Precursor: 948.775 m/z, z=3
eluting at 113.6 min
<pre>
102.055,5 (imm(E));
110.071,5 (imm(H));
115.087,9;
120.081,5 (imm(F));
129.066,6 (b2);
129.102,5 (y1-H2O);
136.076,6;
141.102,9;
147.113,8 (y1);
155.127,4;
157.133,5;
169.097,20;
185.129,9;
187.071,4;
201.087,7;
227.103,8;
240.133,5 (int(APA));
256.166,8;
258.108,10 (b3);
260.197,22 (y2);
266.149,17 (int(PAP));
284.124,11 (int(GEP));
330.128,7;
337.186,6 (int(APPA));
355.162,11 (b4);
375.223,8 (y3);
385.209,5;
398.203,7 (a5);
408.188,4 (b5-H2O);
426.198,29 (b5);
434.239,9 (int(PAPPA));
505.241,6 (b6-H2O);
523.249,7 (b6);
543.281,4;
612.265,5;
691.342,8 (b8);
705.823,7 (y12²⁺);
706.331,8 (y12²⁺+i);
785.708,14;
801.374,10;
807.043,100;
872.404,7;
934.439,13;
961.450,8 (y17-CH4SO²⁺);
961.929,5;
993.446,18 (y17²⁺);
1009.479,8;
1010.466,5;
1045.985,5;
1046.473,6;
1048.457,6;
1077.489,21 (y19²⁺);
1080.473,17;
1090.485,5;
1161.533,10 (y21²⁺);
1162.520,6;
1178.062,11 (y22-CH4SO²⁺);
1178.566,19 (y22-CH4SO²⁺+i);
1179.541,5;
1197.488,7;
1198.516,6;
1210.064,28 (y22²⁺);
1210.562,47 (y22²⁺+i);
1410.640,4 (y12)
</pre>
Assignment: AGEPAPPAPAPPEDHPDEEM[+15.9949]GFTIDIK (fairly confident, 90%)
Molecular formula: C125H186N30O44S
Calculated mass: 2843.2960 Da
Explained intensity: 53%
Backbone bonds with an ion: 11 of 26
Measured neutral mass: 2843.303 Da

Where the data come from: The sample material stems from Homo sapiens. Note that fragmentation was by HCD.